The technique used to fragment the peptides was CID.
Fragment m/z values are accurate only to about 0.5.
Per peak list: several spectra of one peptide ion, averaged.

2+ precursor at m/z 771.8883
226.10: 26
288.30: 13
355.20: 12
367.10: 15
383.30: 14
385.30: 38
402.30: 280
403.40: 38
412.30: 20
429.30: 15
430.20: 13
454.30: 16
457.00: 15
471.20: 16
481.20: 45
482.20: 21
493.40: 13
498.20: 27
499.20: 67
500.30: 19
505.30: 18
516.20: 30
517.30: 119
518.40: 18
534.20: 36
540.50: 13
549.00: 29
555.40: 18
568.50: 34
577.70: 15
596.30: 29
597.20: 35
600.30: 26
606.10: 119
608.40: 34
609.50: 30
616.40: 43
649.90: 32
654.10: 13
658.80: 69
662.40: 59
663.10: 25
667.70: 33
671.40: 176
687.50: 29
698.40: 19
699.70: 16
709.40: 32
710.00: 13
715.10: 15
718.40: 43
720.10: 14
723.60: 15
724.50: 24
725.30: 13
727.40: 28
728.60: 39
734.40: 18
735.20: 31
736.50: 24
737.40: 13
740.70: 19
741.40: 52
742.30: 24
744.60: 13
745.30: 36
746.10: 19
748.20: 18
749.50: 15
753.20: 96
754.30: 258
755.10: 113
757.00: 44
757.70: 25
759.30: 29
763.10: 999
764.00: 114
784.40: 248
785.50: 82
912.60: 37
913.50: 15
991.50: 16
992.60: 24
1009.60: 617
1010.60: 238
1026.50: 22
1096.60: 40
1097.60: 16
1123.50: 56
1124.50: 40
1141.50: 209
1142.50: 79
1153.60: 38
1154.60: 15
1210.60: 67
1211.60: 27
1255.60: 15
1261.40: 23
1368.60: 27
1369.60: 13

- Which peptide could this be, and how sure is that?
  SNMGGSPKPAVDNIR - firm, 99%

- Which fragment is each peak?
  385.30	y3-NH3
402.30	y3
403.40	y3 iso1
499.20	y4-H2O
516.20	b6-H2O
517.30	y4
518.40	y4 iso1
534.20	b6
549.00	y10++
606.10	y12++
616.40	y5
671.40	y13++
687.50	y6
741.40	b8-H2O
759.30	b8
763.10	p-H2O++
784.40	y7
785.50	y7 iso1
912.60	y8
913.50	y8 iso1
992.60	y9-NH3
1009.60	y9
1010.60	y9 iso1
1026.50	b11
1096.60	y10
1097.60	y10 iso1
1123.50	b12-H2O
1141.50	b12
1142.50	b12 iso1
1153.60	y11
1154.60	y11 iso1
1210.60	y12
1211.60	y12 iso1
1368.60	b14
1369.60	b14 iso1

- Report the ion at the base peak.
  m/z 763.10 is assigned as p-H2O++, that is, the whole peptide after loss of water.